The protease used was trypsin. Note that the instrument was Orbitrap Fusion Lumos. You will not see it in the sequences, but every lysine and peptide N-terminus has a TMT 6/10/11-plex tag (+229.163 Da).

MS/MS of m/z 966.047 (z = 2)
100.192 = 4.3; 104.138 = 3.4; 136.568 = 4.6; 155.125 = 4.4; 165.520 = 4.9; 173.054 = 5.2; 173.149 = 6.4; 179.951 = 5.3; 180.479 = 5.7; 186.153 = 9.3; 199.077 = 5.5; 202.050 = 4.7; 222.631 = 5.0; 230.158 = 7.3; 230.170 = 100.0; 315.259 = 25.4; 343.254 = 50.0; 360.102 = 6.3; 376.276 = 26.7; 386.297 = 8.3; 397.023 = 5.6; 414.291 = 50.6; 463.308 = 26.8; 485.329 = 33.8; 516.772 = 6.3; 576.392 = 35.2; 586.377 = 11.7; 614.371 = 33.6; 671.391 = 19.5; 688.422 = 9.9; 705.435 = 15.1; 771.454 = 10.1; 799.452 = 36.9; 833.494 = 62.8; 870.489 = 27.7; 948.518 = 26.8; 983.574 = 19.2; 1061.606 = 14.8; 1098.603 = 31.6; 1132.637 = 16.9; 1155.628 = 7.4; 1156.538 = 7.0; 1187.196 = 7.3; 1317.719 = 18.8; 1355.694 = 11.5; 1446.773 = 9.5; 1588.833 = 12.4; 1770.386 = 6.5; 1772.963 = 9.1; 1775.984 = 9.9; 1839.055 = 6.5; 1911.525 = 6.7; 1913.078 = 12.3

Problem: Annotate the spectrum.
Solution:
- int(DG), 173.054
- cleaved tag, 230.170
- a(1), 315.259
- b(1), 343.254
- y(1), 376.276
- a(2), 386.297
- b(2), 414.291
- y(2), 463.308
- b(3), 485.329
- y(3), 576.392
- a(4), 586.377
- b(4), 614.371
- b(5), 671.391
- y(4), 705.435
- a(6), 771.454
- b(6), 799.452
- y(6), 833.494
- b(7), 870.489
- y(7), 948.518
- b(8), 983.574
- y(8), 1061.606
- b(9), 1098.603
- y(9), 1132.637
- b(10), 1155.628
- y(11), 1317.719
- b(12), 1355.694
- y(12), 1446.773
- y(14), 1588.833

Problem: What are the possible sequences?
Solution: LAAEGQAIDGAELSK
Confidence: very high

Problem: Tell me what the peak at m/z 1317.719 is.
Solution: Assignment for m/z 1317.719: y(11), i.e. the last 11 residues (GQAIDGAELSK), charge 1+.